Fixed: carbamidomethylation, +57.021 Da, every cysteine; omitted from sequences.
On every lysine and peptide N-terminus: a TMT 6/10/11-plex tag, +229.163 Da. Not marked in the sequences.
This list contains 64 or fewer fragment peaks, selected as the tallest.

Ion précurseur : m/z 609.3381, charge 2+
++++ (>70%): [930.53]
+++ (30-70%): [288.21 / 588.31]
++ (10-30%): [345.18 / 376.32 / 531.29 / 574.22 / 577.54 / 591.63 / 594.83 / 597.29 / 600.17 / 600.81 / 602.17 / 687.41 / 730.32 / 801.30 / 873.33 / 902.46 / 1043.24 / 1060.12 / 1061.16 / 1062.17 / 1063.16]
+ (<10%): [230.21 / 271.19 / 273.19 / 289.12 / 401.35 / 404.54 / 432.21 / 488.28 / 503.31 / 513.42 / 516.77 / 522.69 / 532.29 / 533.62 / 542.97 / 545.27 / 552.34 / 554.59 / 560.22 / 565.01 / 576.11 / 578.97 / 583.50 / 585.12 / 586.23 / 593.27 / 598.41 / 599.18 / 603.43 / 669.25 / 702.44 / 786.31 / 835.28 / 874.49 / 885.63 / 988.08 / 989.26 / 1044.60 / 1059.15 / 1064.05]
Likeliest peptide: DSVAQAELR (very strong)
Modifications: only the fixed ones | Chemical formula: C48[13C]4H89N14[15N]O18 | Mass error: +0.2 ppm | Matched intensity: 48% | Cleavages seen: 7 of 8 | Source protein: Leucine-rich repeat-containing protein 14 (LRRC14, Q15048) | Location: 416-424 | Taxon: Homo sapiens | Order not fixed by the main ion series: L8-R9
Fragment annotation: y2-NH3 271.19, y2 288.21, b1 345.18, b2 432.21, y4 488.28, a3 503.31, b3 531.29, b3 isotope 532.29, y5-NH3 599.18, prec-H2O++ 600.17, b4 602.17, y6-H2O 669.25, y6 687.41, b5 730.32, y7 786.31, b6 801.30, y8 873.33, y8 isotope 874.49, a7 902.46, b7 930.53

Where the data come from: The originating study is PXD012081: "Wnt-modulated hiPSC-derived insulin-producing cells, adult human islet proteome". Material from Homo sapiens was analysed. Sample conditions: run type: fraction series; material: hiPSC-derived pancreatic endocrine cells and adult pancreatic islets (mixed in TMT pool); extract: basic pH reversed-phase peptide fraction. Proteins were proteolysed with trypsin. MS instrument: Orbitrap Fusion | fragmentation: CID. Fragment masses are of low resolution, good to about 0.5 m/z.